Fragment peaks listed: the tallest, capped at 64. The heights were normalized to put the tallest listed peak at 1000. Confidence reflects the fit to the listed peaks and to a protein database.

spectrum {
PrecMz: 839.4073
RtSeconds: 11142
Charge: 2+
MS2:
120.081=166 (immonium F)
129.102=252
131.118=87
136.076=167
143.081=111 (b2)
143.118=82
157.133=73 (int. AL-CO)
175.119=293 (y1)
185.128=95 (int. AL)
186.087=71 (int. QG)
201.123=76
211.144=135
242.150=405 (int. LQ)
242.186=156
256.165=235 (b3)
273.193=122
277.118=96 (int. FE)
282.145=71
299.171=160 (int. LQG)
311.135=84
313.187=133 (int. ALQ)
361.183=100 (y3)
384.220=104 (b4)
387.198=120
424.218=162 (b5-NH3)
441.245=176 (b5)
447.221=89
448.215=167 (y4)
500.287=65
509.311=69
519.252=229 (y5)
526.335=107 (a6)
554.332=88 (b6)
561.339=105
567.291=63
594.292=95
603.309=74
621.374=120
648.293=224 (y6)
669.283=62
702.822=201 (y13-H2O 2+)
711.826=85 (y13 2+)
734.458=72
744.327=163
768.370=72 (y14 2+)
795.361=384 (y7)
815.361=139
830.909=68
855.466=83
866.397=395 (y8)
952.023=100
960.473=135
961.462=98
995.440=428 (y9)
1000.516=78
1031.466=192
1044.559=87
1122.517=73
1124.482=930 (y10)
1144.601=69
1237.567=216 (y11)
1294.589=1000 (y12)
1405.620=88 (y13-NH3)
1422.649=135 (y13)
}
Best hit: AALQGIEEAFEASGER - 0.99
PTMs: none; Theoretical neutral mass: 1676.8006 Da; Precursor error: -0.3 ppm; Matched intensity: 67%; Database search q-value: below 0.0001; Order not shown by the fragments: G14-E15

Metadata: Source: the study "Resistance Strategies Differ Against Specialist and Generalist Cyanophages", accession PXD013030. Proteolytic enzyme: trypsin. Instrument = Q Exactive; fragmentation = HCD.